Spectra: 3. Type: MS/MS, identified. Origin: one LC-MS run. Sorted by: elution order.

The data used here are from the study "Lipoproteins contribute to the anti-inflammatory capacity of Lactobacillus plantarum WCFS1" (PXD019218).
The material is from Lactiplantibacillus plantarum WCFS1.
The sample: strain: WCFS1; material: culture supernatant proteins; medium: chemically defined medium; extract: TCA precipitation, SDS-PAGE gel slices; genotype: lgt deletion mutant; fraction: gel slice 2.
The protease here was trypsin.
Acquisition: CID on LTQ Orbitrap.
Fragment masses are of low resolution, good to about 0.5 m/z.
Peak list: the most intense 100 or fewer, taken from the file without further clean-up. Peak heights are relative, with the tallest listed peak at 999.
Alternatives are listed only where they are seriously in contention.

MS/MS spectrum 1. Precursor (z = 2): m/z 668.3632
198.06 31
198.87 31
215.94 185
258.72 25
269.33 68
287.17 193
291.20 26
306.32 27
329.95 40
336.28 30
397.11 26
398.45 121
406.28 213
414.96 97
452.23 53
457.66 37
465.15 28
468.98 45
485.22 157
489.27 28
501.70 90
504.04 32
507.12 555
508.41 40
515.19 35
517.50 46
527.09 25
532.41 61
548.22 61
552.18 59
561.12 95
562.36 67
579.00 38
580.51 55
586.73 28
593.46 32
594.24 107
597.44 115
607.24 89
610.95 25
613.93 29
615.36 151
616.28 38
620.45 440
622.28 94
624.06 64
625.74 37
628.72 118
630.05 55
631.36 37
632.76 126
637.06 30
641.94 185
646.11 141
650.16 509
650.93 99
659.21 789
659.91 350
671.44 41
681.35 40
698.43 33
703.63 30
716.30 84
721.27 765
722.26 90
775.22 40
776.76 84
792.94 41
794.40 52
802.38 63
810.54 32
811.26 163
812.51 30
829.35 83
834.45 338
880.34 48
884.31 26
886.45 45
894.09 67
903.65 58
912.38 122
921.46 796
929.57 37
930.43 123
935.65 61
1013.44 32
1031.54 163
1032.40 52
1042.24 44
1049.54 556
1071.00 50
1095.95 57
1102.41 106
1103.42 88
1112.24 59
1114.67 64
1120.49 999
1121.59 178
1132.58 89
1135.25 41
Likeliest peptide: SQAQSLTITTTGK
ID confidence: 99%
Calculated monoisotopic mass: 1334.7042 Da
Interpreted peaks: b2-H2O (198.06); b2 (215.94); b3 (287.17); b4-H2O (397.11); y4 (406.28); b4 (414.96); b5-NH3 (485.22); y5-H2O (489.27); y5 (507.12); y11^2+ (561.12); b6 (615.36); b6 isotope (616.28); y6 (620.45); prec-H2O^2+ (659.21); b7-H2O (698.43); b7 (716.30); y7 (721.27); y7 isotope (722.26); b8-H2O (811.26); b8 (829.35); y8 (834.45); b9-H2O (912.38); y9 (921.46); b9 (930.43); b10-H2O (1013.44); b10 (1031.54); b10 isotope (1032.40); y10 (1049.54); b11-H2O (1114.67); y11 (1120.49); y11 isotope (1121.59); b11 (1132.58)

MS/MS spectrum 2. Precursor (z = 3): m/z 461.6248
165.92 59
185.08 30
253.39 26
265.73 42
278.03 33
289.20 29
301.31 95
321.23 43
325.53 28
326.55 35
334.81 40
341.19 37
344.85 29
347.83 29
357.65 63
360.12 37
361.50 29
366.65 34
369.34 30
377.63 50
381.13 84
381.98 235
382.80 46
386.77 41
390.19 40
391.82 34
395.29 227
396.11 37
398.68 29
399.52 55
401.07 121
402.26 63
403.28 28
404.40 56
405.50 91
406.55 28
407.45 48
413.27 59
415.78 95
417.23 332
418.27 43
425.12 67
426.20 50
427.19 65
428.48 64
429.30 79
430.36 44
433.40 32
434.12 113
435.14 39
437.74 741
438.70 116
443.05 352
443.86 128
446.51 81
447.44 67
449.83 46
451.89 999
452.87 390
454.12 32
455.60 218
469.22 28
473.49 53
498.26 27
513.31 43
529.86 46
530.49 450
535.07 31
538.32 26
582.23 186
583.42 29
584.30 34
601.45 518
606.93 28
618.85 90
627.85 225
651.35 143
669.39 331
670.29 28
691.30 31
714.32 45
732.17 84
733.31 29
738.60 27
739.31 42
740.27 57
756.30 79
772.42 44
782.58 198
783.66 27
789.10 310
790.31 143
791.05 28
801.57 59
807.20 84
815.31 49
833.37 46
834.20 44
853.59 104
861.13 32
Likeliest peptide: IRQALSLAINRK
ID confidence: 99%
Calculated monoisotopic mass: 1381.8518 Da
Interpreted peaks: y5^2+ (301.31); y3 (417.23); y3 isotope (418.27); y4 (530.49); b5 (582.23); y5 (601.45); b11^2+ (618.85); b6 (669.39); b6 isotope (670.29); b7 (782.58); b7 isotope (783.66); y7 (801.57); b8 (853.59)

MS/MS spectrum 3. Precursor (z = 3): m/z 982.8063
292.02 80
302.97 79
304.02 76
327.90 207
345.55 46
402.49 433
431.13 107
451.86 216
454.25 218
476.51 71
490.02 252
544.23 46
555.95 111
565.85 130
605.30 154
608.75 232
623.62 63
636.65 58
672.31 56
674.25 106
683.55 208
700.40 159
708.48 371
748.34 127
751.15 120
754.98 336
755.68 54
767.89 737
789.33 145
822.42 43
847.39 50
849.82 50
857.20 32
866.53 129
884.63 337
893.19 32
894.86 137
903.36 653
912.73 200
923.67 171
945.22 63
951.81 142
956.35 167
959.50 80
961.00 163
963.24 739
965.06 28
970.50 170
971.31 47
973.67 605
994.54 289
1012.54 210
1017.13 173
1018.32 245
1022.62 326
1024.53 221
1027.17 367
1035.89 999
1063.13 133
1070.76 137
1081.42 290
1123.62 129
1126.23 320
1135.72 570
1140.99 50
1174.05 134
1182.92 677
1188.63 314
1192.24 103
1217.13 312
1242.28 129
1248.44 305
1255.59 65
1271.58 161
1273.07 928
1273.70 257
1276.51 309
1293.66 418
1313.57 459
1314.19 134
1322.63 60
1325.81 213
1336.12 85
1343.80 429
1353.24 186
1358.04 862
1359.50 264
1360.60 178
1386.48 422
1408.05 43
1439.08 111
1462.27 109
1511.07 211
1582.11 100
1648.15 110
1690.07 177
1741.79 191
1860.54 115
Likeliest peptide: YQLGQSLLNGDYSAANQEATADAYVAGR
ID confidence: 99%
Calculated monoisotopic mass: 2945.3791 Da
Interpreted peaks: b2 (292.02); y3 (302.97); y4 (402.49); y13^2+ (683.55); y7 (751.15); b14^2+ (755.68); y8 (822.42); b8 (903.36); b17^2+ (912.73); y9 (923.67); y10 (994.54); b19^2+ (1012.54); y20^2+ (1022.62); b20^2+ (1063.13); y11 (1123.62); y22^2+ (1135.72); y25^2+ (1271.58); b24^2+ (1273.07); b25-H2O^2+ (1313.57); b25^2+ (1322.63); b26^2+ (1358.04); b27^2+ (1386.48)